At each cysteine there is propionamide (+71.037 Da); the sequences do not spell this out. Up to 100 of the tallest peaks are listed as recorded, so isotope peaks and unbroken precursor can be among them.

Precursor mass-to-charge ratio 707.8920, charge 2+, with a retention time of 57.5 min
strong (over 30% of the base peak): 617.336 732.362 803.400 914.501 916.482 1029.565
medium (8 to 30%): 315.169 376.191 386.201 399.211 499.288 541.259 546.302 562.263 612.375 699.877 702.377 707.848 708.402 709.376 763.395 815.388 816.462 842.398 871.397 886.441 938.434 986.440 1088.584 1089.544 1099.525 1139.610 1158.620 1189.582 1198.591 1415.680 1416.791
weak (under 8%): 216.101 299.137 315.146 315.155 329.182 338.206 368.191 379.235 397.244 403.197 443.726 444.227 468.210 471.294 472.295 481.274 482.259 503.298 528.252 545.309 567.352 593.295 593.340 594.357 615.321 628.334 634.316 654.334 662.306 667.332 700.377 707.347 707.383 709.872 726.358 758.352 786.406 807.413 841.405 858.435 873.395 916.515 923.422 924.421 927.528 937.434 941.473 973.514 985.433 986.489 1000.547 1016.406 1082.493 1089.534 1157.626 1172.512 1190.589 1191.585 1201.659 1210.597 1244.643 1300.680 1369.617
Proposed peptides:
  AVSQLIADAGIGGSR [99%]
Molecular formula: C59H103N19O21; Mass error: +8.4 ppm; Backbone bonds with an ion: 9 of 14; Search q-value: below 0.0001
Explained peaks:
803.400: y9
916.482: y10
1029.565: y11
617.336: y7
732.362: y8
499.288: b5
546.302: y6
376.191: y4
612.375: b6
386.201: b4
1139.610: y12-H2O
471.294: a5
329.182: int. SQL
368.191: b4-H2O
481.274: b5-H2O
1157.626: y12
594.357: b6-H2O
482.259: b5-NH3
1244.643: y13

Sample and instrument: Species of origin: Homo sapiens. The sample: material: cerebral cortex; clinical group: chronic traumatic encephalopathy; extract: sarkosyl-insoluble fraction. Protease used: trypsin. Measured on timsTOF Pro.